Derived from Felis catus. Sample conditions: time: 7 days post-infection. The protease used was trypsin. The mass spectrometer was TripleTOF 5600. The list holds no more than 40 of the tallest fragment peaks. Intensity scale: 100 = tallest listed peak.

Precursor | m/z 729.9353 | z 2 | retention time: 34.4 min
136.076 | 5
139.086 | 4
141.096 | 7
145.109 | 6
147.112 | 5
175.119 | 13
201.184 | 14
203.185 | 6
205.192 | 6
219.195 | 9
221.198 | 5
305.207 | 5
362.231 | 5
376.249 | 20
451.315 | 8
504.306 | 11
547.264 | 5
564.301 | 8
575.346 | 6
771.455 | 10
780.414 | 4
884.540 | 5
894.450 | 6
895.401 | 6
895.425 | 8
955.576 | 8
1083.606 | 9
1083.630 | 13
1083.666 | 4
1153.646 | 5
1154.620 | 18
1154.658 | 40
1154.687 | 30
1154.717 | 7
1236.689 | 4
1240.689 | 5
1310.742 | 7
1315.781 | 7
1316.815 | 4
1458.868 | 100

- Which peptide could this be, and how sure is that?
  1. (itraq8)-AQALGALQNIR (very high)

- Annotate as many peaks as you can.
  y1 175.119; y7 771.455; y8 884.540; y9 955.576; y10 1083.630; b1 376.249; b2 504.306; b3 575.346; b9-H2O 1153.646; b9-NH3 1154.658; parent 1458.868

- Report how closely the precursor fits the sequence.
  Against the calculated m/z of 729.9383, the error is -4.2 ppm.